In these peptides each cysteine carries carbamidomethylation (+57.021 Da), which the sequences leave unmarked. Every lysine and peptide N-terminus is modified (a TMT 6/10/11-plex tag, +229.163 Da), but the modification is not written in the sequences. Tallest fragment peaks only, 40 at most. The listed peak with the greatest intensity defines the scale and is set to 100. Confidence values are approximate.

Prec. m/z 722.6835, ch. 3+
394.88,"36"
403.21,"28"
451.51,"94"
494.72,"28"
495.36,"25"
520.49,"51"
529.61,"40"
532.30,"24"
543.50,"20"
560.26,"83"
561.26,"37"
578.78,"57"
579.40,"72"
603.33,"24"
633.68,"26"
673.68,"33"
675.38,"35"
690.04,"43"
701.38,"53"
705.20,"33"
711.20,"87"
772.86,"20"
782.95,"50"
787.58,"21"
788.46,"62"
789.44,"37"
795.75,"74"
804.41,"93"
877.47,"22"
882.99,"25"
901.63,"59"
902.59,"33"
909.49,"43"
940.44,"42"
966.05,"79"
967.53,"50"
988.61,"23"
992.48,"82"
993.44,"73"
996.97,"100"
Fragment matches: y3 = 403.21; y4 = 532.30; y5 = 603.33; y11^2 = 633.68; b4 = 675.38; y12^2 = 690.04; b5 = 788.46; b5+i = 789.44; y14^2 = 795.75; y7 = 877.47; b6 = 901.63; b6+i = 902.59; b7 = 988.61; y8 = 992.48
Match: GECVLLSSVDNCAEDIR - 0.99
PTMs: only the fixed ones; Formula: C85[13C]4H149N24[15N]O33S2; Precursor mass error: -0.4 ppm; Share of listed intensity explained: 30%; Bond coverage: 10 of 16; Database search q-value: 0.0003; Species: Homo sapiens; Neutral mass: 2165.029 Da

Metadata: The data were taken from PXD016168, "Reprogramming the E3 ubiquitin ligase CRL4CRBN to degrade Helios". Organism: Homo sapiens. Sample details: run type: fraction series; strain: Jurkat; material: cells; health: T-cell acute lymphoblastic leukemia cell line; time: 4 hours; tmt channels: vehicle (DMSO) x3, ALV1 1 µM, ALV2 1 µM; fraction: 22. The peptides come from proteins digested with trypsin. The mass spectrometer used was Orbitrap Fusion Lumos, with CID as the fragmentation method. Fragment m/z values are accurate only to about 0.5.